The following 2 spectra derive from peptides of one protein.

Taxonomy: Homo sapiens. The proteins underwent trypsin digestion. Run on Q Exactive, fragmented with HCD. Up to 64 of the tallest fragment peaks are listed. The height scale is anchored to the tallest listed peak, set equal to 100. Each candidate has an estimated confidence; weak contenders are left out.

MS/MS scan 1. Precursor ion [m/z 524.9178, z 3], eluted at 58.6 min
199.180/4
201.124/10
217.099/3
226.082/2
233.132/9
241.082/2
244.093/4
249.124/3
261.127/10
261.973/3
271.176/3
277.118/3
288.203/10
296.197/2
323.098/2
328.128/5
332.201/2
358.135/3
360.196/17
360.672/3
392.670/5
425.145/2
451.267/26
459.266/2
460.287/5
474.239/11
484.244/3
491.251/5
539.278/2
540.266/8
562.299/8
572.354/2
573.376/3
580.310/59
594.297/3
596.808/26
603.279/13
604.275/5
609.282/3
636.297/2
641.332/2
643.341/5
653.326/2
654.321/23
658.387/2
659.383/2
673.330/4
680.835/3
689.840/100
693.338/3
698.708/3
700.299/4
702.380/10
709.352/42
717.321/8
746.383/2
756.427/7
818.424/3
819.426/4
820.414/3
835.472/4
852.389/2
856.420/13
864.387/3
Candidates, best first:
- M[+15.9949]LVNENFEEYLR (99%)
Marked peaks: {"y4": 580.310, "y5": 709.352, "y3": 451.267, "b3": 360.196, "b5": 603.279, "y6": 856.420, "b4": 474.239, "b2": 261.127, "y2": 288.203, "a2": 233.132, "b6": 717.321, "y4-H2O": 562.299, "b6-NH3": 700.299, "int(NE)": 244.093, "int(FE-CO)": 249.124, "b7": 864.387, "int(NEN)": 358.135, "int(FE)": 277.118, "y2-NH3": 271.176, "b3-CH4SO": 296.197, "int(NE-H2O)": 226.082, "b6-CH4SO": 653.326, "a3": 332.201}

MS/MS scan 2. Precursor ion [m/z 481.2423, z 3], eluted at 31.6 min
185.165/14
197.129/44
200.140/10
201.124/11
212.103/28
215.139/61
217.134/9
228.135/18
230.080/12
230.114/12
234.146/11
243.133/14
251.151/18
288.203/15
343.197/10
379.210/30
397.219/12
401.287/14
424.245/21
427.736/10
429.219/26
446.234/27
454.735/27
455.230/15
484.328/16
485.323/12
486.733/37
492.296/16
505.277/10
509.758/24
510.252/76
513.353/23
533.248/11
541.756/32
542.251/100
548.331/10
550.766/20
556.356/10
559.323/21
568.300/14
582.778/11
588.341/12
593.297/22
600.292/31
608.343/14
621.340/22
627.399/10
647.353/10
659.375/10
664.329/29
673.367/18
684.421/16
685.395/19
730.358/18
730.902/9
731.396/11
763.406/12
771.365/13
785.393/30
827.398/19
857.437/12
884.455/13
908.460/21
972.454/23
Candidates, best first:
- EIVQDGDHM[+15.9949]IIR (99%)
Marked peaks: {"y9-NH3++": 542.251, "a2": 215.139, "y8++": 486.733, "y9-H2O++": 541.756, "y10++": 600.292, "y8-CH4SO++": 454.735, "y7++": 429.219, "y8": 972.454, "y8-CH4SO": 908.460, "y9++": 550.766, "y5": 685.395, "y4-CH4SO": 484.328, "y2": 288.203, "y3": 401.287, "y10-CH4SO++": 568.300, "b2": 243.133, "y7-CH4SO++": 397.219, "y7": 857.437, "y5++": 343.197, "y4": 548.331}

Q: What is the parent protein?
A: Retinol-binding protein 1 (RBP1, P09455).

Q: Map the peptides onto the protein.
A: MLVNENFEEYLR (11-22), EIVQDGDHMIIR (42-53).

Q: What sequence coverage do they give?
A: 24 of 135 residues; coverage 18%.